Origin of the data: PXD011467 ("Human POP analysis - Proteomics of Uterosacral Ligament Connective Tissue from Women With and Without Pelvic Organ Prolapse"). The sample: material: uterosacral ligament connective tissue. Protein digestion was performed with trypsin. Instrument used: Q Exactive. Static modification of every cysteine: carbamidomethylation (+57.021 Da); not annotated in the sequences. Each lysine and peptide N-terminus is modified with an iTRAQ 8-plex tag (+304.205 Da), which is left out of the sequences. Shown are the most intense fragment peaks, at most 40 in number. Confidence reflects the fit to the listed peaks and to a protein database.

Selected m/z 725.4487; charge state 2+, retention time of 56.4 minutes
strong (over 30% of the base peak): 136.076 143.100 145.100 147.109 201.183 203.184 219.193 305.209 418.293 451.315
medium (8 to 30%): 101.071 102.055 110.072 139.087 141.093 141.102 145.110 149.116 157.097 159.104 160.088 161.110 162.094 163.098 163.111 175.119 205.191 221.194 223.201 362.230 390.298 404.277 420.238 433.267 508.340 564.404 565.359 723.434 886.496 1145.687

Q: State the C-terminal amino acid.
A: K = lysine.

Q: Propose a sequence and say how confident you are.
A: IFSAYIK
ID confidence: 85%
Other candidates: LFSSFLK (10%)
The evidence is split between these peptides.

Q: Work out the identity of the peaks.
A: 136.08 is immonium Y | 305.21 is cleaved tag | 390.30 is a1 | 418.29 is b1 | 451.32 is y1 | 564.40 is y2 | 565.36 is b2 | 723.43 is b4 | 886.50 is b5

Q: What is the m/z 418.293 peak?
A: Ion: b1. m/z: 418.293. Corresponds to the first residue (I), charge 1+.

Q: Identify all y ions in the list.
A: y1 and y2.

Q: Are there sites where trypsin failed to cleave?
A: None.